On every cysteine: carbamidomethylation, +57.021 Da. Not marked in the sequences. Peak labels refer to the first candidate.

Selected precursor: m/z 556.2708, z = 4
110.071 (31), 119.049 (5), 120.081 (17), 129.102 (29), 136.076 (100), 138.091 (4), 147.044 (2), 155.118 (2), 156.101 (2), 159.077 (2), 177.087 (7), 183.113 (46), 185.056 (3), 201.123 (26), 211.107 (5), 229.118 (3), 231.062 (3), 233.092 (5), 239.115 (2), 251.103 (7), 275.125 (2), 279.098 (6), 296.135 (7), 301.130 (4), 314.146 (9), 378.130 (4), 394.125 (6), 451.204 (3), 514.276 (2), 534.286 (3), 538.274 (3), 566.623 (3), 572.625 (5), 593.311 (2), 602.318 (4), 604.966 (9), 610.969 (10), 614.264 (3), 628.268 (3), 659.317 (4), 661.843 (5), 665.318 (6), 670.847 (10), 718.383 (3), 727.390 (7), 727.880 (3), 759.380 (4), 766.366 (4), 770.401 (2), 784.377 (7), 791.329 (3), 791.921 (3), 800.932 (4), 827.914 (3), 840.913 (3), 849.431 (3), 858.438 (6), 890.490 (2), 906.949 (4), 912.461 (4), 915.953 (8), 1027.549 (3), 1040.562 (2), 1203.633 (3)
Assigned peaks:
- Y immonium, 136.076
- H immonium, 110.071
- a2, 201.123
- F immonium, 120.081
- y11 2+, 670.847
- y15 3+, 610.969
- y3, 314.146
- y15 2+, 915.953
- y2, 177.087
- y3-H2O, 296.135
- int YD-CO, 251.103
- y7, 784.377
- y12 2+, 727.390
- int YDD, 394.125
- int YD, 279.098
- y14 2+, 858.438
- y16 3+, 665.318
- y14 3+, 572.625
- b2-H2O, 211.107
- y11-H2O 2+, 661.843
- int DDF, 378.130
- y15-H2O 2+, 906.949
- int HY, 301.130
- y8, 912.461
- y7-H2O, 766.366
- y13 2+, 800.932
- y10 2+, 602.318
- b2, 229.118
- y5, 614.264
- int DD, 231.062
- y10, 1203.633
- y14-H2O 2+, 849.431
- y12-H2O 2+, 718.383
- y4, 451.204
- y13 3+, 534.286
- y13-H2O 2+, 791.921
- y10-H2O 2+, 593.311
- y9, 1040.562
- y2-H2O, 159.077
- int HT, 239.115
- int HH, 275.125
Suggested sequence: EVYDDFLHYKKGIYHHTG (prob. 99%)
PTMs: none; Calculated mass: 2221.0593 Da; Share of listed intensity explained: 71%; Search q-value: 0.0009; From protein: Dipeptidyl peptidase 1 (CTSC, P53634); Position in protein: 375-392; Order not shown by the fragments: E1-V2, G12-I13, T17-G18

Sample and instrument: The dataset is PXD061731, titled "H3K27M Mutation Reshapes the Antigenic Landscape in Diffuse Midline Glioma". The sample was obtained from Homo sapiens. Sample details: strain: BT245; material: cells; genotype: H3K27M knockout (mutant H3F3A allele disrupted); health: diffuse midline glioma, H3K27-altered; treatment: untreated; medium: tumour stem medium; extract: HLA class I immunoprecipitation (W6/32). The analysis was done without digesting the sample with a protease. For these measurements the instrument was Orbitrap Exploris 480 and fragmentation was done by HCD.